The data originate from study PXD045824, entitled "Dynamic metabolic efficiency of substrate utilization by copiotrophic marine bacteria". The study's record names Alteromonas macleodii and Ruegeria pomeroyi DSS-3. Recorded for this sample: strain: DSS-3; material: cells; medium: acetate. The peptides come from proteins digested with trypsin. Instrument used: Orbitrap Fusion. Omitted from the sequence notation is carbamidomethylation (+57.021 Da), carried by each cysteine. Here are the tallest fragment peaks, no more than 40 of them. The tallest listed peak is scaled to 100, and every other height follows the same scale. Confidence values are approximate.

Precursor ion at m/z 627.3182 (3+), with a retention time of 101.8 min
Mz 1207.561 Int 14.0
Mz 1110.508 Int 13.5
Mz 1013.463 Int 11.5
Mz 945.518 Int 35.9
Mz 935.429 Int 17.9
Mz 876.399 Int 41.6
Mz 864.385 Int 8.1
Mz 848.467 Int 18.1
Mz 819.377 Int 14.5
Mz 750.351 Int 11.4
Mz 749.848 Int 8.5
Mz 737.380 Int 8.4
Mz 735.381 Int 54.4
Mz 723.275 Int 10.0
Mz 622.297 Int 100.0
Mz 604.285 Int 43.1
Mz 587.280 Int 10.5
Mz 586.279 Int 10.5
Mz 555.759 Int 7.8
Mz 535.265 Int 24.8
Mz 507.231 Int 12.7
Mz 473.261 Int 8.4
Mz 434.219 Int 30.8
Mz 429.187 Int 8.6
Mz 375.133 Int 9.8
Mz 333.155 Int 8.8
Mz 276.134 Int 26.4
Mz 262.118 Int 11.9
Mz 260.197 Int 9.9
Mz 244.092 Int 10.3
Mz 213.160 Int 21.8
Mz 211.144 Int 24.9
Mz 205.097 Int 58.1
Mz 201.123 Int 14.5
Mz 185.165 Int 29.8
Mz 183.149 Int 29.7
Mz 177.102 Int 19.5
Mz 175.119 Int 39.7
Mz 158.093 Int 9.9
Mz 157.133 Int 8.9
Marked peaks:
175.119,y1 +R
434.219,y4 +GMA
535.265,y5 +T
622.297,y6 +S
735.381,y7 +I
848.467,y8 +L
945.518,y9 +P
473.261,y9^2+
213.160,b2 +VL
587.280,b5 +MDQ
750.351,b6 +Y
864.385,b7 +N
935.429,b8 +A
158.093,y1-NH3
604.285,y6-H2O
185.165,a2
183.149,int PL-CO
201.123,int IS
211.144,int PL
244.092,int DQ
375.133,int MDQ
Proposed peptide: VLMDQYNAPLISTGMAR [99%]
Mods: none
Formula: C81H134N22O25S2
Calculated monoisotopic mass: 1878.9332 Da
Share of listed intensity explained: 64%
Bond coverage: 11 of 16
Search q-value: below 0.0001
Protein: Peptidoglycan binding domain protein (SPO1354, Q5LTQ9)
Residues: 270-286
Protein's organism: Ruegeria pomeroyi
Order not shown by the fragments: V1-L2, M3-Q5, G14-A16
Probably co-isolated: FGALFNAFHYGAPPHGGCAAGIDR/4 at m/z 626.55, with b2 205.097, b3 276.134, y8 819.377, y9 876.399, y10 1013.463, y11 1110.508, y12 1207.561